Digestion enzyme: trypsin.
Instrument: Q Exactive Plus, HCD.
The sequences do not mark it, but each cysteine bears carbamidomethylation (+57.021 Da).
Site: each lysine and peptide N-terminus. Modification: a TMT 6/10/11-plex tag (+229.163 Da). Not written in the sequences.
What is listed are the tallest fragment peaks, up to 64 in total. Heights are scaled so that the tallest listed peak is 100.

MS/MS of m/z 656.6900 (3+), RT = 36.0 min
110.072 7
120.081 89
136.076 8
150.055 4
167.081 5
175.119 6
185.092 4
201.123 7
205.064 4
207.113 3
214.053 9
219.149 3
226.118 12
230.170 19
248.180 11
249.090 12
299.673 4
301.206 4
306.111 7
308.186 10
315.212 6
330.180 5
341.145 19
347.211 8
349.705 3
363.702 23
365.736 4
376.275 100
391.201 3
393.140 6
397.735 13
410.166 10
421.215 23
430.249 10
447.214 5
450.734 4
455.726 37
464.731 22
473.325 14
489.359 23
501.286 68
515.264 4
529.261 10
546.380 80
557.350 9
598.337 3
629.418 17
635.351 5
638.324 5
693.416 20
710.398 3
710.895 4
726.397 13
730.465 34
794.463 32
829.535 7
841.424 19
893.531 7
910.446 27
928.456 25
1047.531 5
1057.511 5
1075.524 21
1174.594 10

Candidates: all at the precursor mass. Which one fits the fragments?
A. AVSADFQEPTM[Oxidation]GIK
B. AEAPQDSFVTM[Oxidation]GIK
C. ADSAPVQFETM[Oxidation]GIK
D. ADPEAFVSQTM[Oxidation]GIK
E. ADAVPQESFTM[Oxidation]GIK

B; AEAPQDSFVTM[Oxidation]GIK.

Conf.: 99%
Assigned peaks:
- y1, 376.275
- y2, 489.359
- y3, 546.380
- y4, 693.416
- y4²⁺, 347.211
- y5, 794.463
- y5²⁺, 397.735
- y6, 893.531
- b1, 301.206
- b2, 430.249
- b3, 501.286
- b4, 598.337
- b5, 726.397
- b6, 841.424
- b7, 928.456
- b8, 1075.524
- b9, 1174.594
- y4-CH4SO, 629.418
- y4-CH4SO²⁺, 315.212
- y5-CH4SO, 730.465
- y5-CH4SO²⁺, 365.736
- y6-CH4SO, 829.535
- b7-H2O, 910.446
- b8-H2O, 1057.511
- a8, 1047.531
- parent-CH4SO³⁺, 635.351
- int. VT, 201.123
- int. M[Oxidation]G, 205.064
- int. PQ, 226.118
- int. TM[Oxidation], 249.090
- int. TM[Oxidation]G, 306.111
- int. PQD, 341.145
- immonium F, 120.081
- whole tag, 230.170